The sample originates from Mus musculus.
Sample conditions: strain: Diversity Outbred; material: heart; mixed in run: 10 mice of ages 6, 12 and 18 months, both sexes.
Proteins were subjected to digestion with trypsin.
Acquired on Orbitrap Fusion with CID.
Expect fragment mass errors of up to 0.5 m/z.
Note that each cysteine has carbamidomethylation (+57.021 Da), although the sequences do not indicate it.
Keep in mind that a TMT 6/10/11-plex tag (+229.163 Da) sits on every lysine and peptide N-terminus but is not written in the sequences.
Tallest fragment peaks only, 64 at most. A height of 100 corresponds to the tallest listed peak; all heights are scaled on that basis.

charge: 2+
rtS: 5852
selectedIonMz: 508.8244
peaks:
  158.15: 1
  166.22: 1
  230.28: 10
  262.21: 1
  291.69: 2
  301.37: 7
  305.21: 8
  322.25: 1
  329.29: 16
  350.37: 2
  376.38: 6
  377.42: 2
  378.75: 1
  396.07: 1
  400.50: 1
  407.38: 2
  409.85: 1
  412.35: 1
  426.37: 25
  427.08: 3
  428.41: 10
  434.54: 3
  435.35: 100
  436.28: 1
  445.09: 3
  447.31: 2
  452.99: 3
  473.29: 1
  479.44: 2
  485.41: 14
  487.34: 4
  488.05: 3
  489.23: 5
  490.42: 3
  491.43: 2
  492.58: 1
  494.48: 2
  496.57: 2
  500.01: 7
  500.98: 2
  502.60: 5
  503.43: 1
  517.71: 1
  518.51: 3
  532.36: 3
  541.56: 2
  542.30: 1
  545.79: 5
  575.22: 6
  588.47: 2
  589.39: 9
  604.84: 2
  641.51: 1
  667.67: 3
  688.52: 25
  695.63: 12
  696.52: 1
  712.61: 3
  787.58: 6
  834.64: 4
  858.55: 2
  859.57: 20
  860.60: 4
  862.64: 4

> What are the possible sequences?
1. VVGPIRF [99%]

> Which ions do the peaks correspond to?
a1: 301.37
y2-NH3: 305.21
b1: 329.29
b6^2: 426.37
b2: 428.41
y3: 435.35
y3 isotope: 436.28
b3: 485.41
p-H2O^2: 500.01
y4: 532.36
y5: 589.39
y6: 688.52
b5: 695.63
b5 isotope: 696.52
b6-NH3: 834.64